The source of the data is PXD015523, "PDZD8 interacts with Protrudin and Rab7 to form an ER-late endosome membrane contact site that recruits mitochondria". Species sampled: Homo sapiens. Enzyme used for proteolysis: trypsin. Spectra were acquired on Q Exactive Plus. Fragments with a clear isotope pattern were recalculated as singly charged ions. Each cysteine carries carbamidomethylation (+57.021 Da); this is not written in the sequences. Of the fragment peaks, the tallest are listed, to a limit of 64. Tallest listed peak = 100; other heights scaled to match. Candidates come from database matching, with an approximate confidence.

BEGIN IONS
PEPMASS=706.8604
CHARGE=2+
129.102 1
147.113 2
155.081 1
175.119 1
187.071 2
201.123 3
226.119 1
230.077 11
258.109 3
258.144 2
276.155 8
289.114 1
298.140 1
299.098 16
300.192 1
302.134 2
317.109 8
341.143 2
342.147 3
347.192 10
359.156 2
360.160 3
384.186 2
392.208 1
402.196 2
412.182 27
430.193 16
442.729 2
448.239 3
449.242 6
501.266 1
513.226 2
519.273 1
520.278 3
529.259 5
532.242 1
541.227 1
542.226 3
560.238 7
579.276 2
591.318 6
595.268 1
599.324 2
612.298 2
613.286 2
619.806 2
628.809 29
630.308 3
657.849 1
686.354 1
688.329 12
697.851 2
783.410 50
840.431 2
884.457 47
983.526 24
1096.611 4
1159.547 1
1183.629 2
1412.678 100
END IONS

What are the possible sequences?
NDSLVTPSPQQAR
Confidence in the match: high, 99%

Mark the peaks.
y1: 175.12
int. SL: 201.12
int. PQ: 226.12
b2: 230.08
a3: 289.11
b3-H2O: 299.10
int. SLV: 300.19
b3: 317.11
y7 2+: 392.21
a4: 402.20
b4-H2O: 412.18
b4: 430.19
y8 2+: 442.73
a5: 501.27
b5: 529.26
y5: 599.32
b6-H2O: 612.30
b6-NH3: 613.29
b6: 630.31
y6: 686.35
parent-H2O 2+: 697.85
y7: 783.41
y8: 884.46
y9: 983.53
y10: 1096.61

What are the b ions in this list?
b2, b3, b4, b5 and b6.

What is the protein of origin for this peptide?
Isoform 2 of Mitochondrial fission factor (MFF, Q9GZY8-2), residues 144 to 156.

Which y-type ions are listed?
y1, y5, y6, y7, y8, y9 and y10.